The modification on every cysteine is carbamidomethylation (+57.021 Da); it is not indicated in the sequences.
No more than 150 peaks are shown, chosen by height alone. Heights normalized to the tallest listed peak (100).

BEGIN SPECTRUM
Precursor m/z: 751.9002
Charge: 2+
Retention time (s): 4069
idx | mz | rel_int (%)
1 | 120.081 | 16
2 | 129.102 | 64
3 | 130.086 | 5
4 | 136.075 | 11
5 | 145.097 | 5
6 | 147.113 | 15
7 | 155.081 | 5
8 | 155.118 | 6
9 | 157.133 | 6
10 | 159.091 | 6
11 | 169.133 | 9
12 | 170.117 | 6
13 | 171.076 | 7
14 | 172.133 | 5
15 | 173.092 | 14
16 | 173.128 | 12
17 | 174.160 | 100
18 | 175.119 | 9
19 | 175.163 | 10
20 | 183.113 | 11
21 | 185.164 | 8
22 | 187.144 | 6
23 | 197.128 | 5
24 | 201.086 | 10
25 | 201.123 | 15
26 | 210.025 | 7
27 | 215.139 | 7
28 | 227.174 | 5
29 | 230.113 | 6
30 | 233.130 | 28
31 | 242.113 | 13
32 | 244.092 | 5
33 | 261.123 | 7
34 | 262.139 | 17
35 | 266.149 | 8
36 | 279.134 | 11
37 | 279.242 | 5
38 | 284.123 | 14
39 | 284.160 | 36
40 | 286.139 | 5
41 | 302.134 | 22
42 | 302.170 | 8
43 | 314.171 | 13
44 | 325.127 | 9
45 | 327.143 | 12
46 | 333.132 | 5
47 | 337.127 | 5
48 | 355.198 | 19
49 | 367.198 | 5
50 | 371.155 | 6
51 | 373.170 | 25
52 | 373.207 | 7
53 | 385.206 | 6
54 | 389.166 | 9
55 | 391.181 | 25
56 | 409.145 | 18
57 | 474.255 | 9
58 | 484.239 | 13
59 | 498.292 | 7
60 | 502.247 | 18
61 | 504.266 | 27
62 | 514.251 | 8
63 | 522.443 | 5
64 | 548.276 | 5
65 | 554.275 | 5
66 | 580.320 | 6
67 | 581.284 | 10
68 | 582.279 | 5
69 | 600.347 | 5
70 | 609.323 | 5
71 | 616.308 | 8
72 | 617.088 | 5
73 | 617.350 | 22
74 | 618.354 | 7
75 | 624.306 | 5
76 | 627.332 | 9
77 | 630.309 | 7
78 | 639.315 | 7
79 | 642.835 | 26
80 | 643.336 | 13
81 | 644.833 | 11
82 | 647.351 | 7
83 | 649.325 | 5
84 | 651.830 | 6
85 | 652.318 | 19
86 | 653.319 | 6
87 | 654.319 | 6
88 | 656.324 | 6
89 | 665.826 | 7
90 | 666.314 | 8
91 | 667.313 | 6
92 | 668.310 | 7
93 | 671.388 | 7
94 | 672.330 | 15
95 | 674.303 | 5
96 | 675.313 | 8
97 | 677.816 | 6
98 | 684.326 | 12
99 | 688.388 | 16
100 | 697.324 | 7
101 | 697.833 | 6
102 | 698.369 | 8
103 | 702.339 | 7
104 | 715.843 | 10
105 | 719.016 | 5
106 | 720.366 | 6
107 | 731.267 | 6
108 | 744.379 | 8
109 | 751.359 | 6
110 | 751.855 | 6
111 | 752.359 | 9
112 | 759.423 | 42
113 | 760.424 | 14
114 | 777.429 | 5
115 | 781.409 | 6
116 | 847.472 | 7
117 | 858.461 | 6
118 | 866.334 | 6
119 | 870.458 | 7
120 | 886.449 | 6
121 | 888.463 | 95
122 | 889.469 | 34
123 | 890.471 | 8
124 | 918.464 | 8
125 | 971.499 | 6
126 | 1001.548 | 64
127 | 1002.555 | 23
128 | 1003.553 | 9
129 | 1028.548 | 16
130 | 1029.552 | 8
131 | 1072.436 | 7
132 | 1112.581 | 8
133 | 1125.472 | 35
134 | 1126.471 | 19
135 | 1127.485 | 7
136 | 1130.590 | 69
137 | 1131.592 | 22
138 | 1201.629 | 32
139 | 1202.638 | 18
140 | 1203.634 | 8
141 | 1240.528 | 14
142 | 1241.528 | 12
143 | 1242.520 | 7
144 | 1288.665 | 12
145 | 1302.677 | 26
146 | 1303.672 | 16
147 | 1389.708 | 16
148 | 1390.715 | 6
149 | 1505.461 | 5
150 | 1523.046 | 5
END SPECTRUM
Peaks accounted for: 147.113 y1 | 262.139 y2 | 391.181 y3 | 504.266 y4 | 617.350 y5 | 688.388 y6 | 759.423 y7 | 888.463 y8 | 1001.548 y9 | 1130.590 y10 | 1201.629 y11 | 1302.677 y12 | 1389.708 y13 | 201.123 b2 | 302.170 b3 | 373.207 b4 | 502.247 b5 | 744.379 b7 | 886.449 b9 | 129.102 y1-H2O | 130.086 y1-NH3 | 373.170 y3-H2O | 870.458 y8-H2O | 1112.581 y10-H2O | 642.835 y12-H2O(2+) | 183.113 b2-H2O | 284.160 b3-H2O | 355.198 b4-H2O | 484.239 b5-H2O | 173.128 a2 | 474.255 a5 | 858.461 a9 | 145.097 int(TA-CO) | 155.081 int(TA-H2O) | 173.092 int(TA) | 201.086 int(AE) | 227.174 int(LI) | 284.123 int(TAE-H2O) | 302.134 int(TAE) | 314.171 int(AEI) | 385.206 int(IEAA) | 389.166 int(STAE) | 618.354 y5 13C | 643.336 y12-H2O(2+) 13C | 760.424 y7 13C | 889.469 y8 13C | 890.471 y8 13C2 | 1002.555 y9 13C | 1003.553 y9 13C2 | 1131.592 y10 13C | 1202.638 y11 13C | 1203.634 y11 13C2 | 1303.672 y12 13C | 1390.715 y13 13C
Suggested sequence: LSTAEIEAALIEDK
Match probability: 0.99
Elemental formula: C65H111N15O25
Precursor error: -1.1 ppm
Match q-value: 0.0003
From protein: Acetyl-coenzyme A synthetase 2 (ACS2, Q8NJN3)
Location: 544-557
Observed mass: 1501.786 Da
Stretches of unproven order: none

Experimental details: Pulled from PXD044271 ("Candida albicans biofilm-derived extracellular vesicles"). This sample is of Candida albicans origin. Recorded for this sample: strain: SC5314; material: biofilm-derived extracellular vesicles; medium: RPMI 1640 with HEPES; time: 48 h biofilm growth. Protease for the digest: trypsin. Acquisition was done on Q Exactive HF.